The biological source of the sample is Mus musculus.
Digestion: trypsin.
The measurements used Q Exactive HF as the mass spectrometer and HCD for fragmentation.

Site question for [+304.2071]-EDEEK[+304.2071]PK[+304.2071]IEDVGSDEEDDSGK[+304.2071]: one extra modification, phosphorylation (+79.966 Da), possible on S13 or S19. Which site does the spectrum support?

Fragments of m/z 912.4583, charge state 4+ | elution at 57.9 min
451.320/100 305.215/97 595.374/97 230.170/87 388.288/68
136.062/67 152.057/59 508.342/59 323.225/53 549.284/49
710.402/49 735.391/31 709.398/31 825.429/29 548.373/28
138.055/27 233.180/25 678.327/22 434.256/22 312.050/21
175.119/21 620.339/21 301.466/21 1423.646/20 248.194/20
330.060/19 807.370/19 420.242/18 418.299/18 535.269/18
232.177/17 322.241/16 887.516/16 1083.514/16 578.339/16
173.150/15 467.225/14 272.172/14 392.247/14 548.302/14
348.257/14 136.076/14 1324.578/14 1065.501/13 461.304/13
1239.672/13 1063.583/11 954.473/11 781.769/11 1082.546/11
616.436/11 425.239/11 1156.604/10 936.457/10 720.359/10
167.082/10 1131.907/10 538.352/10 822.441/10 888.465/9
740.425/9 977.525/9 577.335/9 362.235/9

The modification must be on S13, not on S19, to fit y3 at 595.374, y4 at 710.402 and y5 at 825.429. The modified residue is S13: [+304.2071]-EDEEK[+304.2071]PK[+304.2071]IEDVGS[+79.9663]DEEDDSGK[+304.2071].

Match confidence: 0.99
Interpreted peaks:
mz,ion
451.32,y1
508.34,y2
595.37,y3
710.40,y4
825.43,y5
954.47,y6
1083.51,y7
434.26,b1
549.28,b2
678.33,b3
807.37,b4
1239.67,b5
620.34,b5++
709.40,b10+++
936.46,y6-H2O
1065.50,y7-H2O
1324.58,y10-H3PO4
1423.65,y11-H3PO4
887.52,int(PK[+304.2071]IED)
305.22,whole tag